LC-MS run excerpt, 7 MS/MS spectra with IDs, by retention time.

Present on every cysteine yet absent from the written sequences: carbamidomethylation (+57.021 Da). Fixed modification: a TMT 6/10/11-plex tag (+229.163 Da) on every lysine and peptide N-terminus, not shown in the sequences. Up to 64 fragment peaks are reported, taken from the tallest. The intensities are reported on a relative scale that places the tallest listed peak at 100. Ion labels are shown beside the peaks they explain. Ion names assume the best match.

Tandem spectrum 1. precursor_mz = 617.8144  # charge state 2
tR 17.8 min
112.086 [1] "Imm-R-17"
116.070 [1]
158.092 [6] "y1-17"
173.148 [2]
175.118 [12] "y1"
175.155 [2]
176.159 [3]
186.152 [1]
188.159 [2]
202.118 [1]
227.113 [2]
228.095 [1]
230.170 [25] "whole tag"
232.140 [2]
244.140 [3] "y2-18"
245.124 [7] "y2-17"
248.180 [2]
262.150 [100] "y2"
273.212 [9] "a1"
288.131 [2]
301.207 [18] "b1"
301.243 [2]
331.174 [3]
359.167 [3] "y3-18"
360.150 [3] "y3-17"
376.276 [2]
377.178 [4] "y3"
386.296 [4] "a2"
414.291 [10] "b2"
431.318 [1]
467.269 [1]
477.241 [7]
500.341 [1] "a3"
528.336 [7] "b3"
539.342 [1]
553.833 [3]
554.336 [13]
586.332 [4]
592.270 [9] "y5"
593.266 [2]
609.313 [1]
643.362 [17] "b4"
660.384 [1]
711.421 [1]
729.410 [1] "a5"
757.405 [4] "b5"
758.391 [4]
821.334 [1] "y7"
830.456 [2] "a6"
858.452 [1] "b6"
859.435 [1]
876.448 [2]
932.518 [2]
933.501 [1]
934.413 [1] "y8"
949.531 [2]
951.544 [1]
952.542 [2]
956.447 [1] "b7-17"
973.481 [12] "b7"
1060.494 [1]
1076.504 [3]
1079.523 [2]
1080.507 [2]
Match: AINDNTN(deam)SR (very high, 99%)
Bond coverage: 8 of 8
Precursor neutral mass: 1233.614 Da

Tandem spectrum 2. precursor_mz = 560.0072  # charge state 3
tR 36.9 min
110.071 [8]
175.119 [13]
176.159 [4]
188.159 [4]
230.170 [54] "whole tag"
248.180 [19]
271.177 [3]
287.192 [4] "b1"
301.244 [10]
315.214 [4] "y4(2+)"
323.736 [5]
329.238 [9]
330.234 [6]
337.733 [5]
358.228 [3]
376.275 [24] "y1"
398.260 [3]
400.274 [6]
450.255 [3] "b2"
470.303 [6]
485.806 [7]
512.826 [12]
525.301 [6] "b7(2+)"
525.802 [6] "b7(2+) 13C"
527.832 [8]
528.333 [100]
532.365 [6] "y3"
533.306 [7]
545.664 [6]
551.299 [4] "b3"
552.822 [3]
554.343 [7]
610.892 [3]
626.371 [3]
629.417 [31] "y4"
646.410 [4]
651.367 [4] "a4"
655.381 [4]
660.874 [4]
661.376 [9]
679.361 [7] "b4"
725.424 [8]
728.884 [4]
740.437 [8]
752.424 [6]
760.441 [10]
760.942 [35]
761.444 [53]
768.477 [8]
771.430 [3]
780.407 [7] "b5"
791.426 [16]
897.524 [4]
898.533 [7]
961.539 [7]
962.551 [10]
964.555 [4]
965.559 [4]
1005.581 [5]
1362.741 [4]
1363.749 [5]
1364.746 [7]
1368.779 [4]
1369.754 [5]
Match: GYTQTLRPGVK (high, 90%)
Bond coverage: 8 of 10
Precursor neutral mass: 1677.000 Da

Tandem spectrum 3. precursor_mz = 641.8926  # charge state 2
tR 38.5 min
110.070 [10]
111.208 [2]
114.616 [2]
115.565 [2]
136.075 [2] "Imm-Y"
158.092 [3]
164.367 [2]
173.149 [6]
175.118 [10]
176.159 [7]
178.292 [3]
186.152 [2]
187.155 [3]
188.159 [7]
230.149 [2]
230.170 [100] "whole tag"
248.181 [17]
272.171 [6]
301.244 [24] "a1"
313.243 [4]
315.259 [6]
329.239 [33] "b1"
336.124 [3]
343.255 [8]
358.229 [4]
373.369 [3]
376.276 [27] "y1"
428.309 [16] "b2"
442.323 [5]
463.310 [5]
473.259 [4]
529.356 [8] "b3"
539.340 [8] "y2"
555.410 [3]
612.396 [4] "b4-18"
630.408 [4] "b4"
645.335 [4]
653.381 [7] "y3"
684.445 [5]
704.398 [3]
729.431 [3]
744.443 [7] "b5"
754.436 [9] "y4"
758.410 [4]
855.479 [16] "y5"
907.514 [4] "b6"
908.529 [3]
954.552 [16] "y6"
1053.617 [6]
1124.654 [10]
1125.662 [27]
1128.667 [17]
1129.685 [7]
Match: VVTTNYK (very high, 99%)
Bond coverage: 6 of 6
Precursor neutral mass: 1281.771 Da

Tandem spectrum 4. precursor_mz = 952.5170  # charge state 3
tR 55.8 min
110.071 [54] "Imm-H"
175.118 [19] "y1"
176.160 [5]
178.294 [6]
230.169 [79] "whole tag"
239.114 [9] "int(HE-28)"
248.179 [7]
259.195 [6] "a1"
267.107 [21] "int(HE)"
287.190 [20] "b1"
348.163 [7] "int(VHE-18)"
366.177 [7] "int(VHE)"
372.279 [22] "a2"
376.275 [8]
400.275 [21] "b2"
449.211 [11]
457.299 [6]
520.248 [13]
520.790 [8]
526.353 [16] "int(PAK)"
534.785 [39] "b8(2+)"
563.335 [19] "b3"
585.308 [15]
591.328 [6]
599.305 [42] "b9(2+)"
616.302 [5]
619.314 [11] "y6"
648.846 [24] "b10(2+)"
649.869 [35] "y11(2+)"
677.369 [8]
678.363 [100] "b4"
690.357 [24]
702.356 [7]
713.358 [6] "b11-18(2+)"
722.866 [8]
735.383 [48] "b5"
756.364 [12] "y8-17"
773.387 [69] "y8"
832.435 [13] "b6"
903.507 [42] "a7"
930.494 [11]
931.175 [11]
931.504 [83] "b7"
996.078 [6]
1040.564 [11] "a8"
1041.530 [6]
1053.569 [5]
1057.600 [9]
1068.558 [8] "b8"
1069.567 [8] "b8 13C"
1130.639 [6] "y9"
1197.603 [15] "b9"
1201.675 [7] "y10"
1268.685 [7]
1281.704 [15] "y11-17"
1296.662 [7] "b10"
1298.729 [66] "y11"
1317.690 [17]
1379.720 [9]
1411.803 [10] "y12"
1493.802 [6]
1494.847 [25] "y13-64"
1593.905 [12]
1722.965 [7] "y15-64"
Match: GLYDGPVHEVM(ox)LPAKPGSGTQAR via the M+1 peak (very high, 99%)
Bond coverage: 17 of 22
Organism: Mus musculus
Precursor neutral mass: 2854.529 Da (M+1 peak)

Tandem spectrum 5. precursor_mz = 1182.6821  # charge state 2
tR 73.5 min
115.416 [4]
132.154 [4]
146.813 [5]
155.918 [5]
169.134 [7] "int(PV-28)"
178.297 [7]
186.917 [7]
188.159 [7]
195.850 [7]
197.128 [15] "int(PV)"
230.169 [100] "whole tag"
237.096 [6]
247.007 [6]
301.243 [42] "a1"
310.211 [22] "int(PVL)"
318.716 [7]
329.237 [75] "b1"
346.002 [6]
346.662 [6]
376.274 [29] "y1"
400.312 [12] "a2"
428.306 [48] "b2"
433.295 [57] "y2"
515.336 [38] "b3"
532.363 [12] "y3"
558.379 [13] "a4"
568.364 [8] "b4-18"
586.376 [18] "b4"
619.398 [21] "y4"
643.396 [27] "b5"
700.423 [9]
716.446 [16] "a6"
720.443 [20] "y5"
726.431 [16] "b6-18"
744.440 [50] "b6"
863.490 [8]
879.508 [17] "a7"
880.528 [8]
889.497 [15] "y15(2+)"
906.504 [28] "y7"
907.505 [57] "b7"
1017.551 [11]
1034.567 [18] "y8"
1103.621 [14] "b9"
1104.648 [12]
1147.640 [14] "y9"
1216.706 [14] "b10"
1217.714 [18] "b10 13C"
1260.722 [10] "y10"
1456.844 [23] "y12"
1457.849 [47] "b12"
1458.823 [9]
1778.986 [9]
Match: VVSAGTYPVLIQGETSVGK via the M+1 peak (very high, 99%)
Bond coverage: 16 of 18
Precursor neutral mass: 2363.350 Da (M+1 peak)

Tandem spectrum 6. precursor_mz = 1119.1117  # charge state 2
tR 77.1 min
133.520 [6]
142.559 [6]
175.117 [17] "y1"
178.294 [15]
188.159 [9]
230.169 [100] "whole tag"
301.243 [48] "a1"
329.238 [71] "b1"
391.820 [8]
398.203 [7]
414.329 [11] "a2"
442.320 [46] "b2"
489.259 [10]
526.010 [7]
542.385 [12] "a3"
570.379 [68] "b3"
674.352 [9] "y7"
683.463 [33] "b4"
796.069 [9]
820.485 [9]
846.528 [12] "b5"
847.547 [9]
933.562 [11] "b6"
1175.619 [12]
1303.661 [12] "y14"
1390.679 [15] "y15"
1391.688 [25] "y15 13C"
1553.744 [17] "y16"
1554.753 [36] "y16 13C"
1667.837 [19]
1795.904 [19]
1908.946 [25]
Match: VLQLYSETGTAVASVGAGQR via the M+1 peak (high, 90%)
Bond coverage: 8 of 19
Organism: Mus musculus
Precursor neutral mass: 2236.209 Da (M+1 peak)

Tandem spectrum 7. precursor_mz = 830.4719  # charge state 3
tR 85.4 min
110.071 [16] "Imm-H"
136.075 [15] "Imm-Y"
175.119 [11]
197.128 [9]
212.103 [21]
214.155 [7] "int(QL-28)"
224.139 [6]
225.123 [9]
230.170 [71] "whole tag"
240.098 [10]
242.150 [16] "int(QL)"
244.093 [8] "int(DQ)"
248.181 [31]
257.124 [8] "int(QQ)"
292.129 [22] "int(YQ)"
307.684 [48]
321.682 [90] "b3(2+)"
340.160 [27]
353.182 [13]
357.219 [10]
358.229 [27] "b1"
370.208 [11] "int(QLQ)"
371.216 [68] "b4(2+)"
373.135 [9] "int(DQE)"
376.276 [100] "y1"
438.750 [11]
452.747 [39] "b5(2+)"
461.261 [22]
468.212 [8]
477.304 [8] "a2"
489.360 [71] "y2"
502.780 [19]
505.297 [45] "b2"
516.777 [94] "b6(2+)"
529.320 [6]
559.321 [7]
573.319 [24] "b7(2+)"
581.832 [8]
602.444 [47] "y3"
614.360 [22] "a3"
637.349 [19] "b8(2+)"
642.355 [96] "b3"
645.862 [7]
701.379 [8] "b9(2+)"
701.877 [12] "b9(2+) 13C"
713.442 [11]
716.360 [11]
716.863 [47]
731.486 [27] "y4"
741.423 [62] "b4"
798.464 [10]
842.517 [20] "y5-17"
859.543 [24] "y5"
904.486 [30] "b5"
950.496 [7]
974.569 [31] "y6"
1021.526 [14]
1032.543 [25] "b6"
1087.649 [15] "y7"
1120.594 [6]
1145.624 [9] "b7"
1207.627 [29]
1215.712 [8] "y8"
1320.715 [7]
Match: QFHVYQLQQLDQELLK via the M+1 peak (very high, 99%)
Bond coverage: 15 of 15
Precursor neutral mass: 2488.394 Da (M+1 peak)

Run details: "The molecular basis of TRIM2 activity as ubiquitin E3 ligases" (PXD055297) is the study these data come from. Species in the dataset: Homo sapiens and Mus musculus. Conditions of this sample: method: TMT isobaric labelling, high pH reversed-phase fractionation, nanoLC-MS/MS DDA; fraction: fraction 3. The peptides result from digestion with trypsin. Fragmentation was carried out by HCD.